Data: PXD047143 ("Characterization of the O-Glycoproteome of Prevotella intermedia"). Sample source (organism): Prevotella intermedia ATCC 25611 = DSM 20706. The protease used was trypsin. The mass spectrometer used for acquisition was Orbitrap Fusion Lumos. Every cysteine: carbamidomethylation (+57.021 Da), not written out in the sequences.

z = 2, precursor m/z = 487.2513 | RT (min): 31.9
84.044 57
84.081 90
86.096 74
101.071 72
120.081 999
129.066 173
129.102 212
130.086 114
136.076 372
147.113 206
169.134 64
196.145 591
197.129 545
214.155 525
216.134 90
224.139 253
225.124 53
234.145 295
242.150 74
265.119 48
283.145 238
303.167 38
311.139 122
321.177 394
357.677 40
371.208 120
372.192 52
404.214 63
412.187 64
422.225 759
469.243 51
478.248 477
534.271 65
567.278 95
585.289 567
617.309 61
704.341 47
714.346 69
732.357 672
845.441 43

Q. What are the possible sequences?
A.
* QIFYTSSK, 99%

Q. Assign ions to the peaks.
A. {"120.081": "Imm-F", "422.225": "y4", "732.357": "y6", "585.289": "y5", "214.155": "a2", "478.248": "parent-H2O++", "321.177": "y3", "136.076": "Imm-Y", "234.145": "y2", "224.139": "b2-H2O", "283.145": "int. FY-CO", "129.102": "y1-H2O", "147.113": "y1", "311.139": "int. FY", "371.208": "b3-H2O", "130.086": "y1-NH3", "567.278": "y5-H2O", "84.081": "Imm-K-NH3", "216.134": "y2-H2O", "86.096": "Imm-L/I", "242.150": "b2", "101.071": "a1", "714.346": "y6-H2O", "534.271": "b4-H2O", "412.187": "int. FYT", "404.214": "y4-H2O", "84.044": "Imm-Q-NH3", "225.124": "b2-NH3", "372.192": "b3-NH3", "265.119": "int. YT", "845.441": "y7", "357.677": "y6-H2O++", "303.167": "y3-H2O"}